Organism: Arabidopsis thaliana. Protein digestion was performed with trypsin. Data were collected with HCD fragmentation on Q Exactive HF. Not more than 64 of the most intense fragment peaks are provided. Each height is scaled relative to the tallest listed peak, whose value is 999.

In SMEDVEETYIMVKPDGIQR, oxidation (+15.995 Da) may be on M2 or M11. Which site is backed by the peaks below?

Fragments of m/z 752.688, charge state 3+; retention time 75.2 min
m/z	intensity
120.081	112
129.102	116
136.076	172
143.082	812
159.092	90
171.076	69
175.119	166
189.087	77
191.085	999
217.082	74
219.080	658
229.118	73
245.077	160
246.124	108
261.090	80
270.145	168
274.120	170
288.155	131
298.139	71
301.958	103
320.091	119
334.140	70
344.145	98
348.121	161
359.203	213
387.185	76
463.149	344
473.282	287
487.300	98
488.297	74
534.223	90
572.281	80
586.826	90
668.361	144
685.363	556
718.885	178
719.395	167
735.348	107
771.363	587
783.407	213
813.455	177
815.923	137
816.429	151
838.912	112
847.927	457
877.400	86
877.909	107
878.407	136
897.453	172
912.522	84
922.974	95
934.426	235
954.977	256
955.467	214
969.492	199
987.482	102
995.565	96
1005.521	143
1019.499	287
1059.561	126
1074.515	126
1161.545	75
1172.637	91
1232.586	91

Position of the modification: M11. Written out: SMEDVEETYIM[Oxidation]VKPDGIQR. The observation of b(2) at 219.080, b(4) at 463.149 and y(14)++ at 847.927 is consistent with M11 and inconsistent with M2.

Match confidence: near certain
Marked peaks: 136.076 immonium Y | 175.119 y(1) | 191.085 a(2) | 217.082 int. ED-CO | 219.080 b(2) | 229.118 int. VE | 245.077 int. ED | 261.090 int. ME | 344.145 int. EDV | 348.121 b(3) | 463.149 b(4) | 473.282 y(4) | 586.826 y(10)++ | 668.361 y(11)++ | 685.363 y(6) | 718.885 y(12)++ | 783.407 y(13)++ | 813.455 y(7) | 815.923 y(14)-CH4SO++ | 816.429 y(14)-CH4SO++ iso1 | 838.912 y(14)-H2O++ | 847.927 y(14)++ | 897.453 y(15)++ | 912.522 y(8) | 922.974 y(16)-CH4SO++ | 954.977 y(16)++ | 995.565 y(9)-CH4SO | 1019.499 y(17)++ | 1059.561 y(9) | 1172.637 y(10)